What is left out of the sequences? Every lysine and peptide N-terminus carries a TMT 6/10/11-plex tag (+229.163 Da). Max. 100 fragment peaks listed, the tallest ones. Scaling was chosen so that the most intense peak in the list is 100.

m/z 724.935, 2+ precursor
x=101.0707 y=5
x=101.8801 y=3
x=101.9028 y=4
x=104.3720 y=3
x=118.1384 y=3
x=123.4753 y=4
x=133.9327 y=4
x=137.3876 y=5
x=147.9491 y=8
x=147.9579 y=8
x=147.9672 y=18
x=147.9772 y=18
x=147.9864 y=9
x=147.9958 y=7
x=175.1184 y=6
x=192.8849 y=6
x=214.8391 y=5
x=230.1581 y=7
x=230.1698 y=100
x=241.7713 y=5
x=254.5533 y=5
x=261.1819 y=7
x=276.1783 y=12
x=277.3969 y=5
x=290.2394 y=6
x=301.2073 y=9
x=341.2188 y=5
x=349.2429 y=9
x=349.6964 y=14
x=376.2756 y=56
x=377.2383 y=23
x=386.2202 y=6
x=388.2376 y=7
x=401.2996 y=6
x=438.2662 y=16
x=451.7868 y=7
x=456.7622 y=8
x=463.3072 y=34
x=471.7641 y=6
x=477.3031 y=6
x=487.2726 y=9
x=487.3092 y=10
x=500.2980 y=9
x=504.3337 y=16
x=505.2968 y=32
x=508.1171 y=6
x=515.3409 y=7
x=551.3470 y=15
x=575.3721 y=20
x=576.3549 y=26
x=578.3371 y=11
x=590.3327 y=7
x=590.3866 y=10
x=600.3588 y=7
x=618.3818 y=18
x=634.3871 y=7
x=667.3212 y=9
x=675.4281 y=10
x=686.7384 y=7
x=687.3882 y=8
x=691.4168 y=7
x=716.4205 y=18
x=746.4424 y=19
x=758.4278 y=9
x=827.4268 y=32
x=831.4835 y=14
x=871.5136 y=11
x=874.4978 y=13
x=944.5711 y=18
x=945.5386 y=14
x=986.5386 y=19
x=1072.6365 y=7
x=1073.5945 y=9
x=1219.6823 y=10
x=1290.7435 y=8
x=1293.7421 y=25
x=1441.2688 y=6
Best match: FQLQQAQK
Confidence: 99%
Not ruled out: n/a
Formula: C60[13C]8H111N15[15N]2O17 | Monoisotopic mass: 1447.8553 Da | Explained intensity: 43% | Source protein: Centrosomal protein 152 (CEP152, A0A8C0MRL5) | Protein's organism: Canis lupus | Precursor neutral mass: 1447.855 Da | Residues the ladder does not order: none
Assignments: 101.0707 -> Imm-Q, 230.1698 -> cleaved tag, 349.2429 -> a1, 376.2756 -> y1, 377.2383 -> b1, 477.3031 -> a2, 487.3092 -> y2-NH3, 504.3337 -> y2, 505.2968 -> b2, 575.3721 -> y3, 590.3866 -> a3, 618.3818 -> b3, 716.4205 -> prec-NH3++, 746.4424 -> b4, 831.4835 -> y5, 874.4978 -> b5, 944.5711 -> y6, 945.5386 -> b6, 1072.6365 -> y7, 1073.5945 -> b7

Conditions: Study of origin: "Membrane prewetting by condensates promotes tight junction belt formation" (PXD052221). Species sampled: Canis lupus familiaris. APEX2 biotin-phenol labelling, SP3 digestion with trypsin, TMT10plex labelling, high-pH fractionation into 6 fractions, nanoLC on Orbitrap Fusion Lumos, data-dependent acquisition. Conditions of this sample: strain: MDCK-II. The protein sample was treated with trypsin for digestion. Measurements were performed with Orbitrap Fusion Lumos as the instrument.